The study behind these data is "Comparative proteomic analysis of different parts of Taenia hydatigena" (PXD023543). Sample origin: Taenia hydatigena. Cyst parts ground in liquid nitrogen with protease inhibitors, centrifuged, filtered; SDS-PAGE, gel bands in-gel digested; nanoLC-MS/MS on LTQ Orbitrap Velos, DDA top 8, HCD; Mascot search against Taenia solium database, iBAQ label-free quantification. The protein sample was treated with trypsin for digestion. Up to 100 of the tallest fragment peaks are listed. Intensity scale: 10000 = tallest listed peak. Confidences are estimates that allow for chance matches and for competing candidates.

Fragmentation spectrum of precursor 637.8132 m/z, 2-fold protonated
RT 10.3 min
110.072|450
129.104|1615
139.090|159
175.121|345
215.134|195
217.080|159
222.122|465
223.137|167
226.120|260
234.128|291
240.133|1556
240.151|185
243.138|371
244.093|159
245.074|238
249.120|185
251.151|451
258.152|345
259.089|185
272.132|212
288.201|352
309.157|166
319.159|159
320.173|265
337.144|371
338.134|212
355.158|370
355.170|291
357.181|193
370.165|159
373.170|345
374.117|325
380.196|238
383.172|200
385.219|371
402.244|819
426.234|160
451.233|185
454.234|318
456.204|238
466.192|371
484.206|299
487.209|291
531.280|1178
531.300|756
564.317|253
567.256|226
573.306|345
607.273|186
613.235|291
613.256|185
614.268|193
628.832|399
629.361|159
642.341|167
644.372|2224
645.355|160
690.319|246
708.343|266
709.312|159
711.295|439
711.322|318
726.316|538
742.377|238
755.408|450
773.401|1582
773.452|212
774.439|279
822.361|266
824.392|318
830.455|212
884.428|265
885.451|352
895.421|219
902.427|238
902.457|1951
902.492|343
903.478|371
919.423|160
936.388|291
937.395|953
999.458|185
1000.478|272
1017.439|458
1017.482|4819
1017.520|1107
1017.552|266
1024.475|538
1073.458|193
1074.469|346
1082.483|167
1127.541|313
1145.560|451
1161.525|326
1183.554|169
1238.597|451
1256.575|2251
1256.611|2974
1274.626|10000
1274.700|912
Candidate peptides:
  EKDEELENLR, 99%
Modifications: none; Chemical formula: C52H87N15O22; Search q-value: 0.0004; Neutral mass: 1273.612 Da; Order taken from the database: none
Peaks accounted for: 175.121 y1 +R; 288.201 y2 +L; 402.244 y3 +N; 531.280 y4 +E; 644.372 y5 +L; 773.401 y6 +E; 902.457 y7 +E; 1017.482 y8 +D; 1145.560 y9 +K; 373.170 b3 +EKD; 385.219 y3-NH3; 755.408 y6-H2O; 884.428 y7-H2O; 999.458 y8-H2O; 1000.478 y8-NH3; 1127.541 y9-H2O; 240.133 b2-H2O; 355.158 b3-H2O; 484.206 b4-H2O; 613.256 b5-H2O; 726.316 b6-H2O; 1082.483 b9-H2O; 374.117 int DEE